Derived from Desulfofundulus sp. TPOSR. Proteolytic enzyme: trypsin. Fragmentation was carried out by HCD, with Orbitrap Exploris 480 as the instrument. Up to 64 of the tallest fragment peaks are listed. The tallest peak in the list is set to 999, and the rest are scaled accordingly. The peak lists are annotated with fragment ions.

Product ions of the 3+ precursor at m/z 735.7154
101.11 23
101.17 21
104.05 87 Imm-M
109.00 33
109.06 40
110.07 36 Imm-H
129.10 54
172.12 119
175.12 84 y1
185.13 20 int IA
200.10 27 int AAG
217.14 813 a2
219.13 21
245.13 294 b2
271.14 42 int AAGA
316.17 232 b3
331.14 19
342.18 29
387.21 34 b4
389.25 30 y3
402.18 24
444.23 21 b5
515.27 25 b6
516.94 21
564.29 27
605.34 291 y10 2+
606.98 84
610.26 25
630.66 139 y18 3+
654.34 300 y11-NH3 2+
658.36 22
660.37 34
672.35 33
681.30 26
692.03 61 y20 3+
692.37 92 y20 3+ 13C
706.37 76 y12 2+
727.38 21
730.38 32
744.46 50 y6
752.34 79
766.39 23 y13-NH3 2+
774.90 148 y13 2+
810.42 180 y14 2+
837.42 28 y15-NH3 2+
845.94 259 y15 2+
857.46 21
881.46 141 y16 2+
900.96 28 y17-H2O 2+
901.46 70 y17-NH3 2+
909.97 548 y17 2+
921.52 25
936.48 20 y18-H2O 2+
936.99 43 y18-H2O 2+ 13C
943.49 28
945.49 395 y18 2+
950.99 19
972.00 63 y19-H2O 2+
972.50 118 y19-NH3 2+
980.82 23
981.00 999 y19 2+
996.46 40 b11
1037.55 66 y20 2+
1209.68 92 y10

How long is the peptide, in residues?
Peptide length = 21 residues.

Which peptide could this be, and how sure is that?
MIAAGAAAHSDHGRDIIETLR
Est. probability: 0.99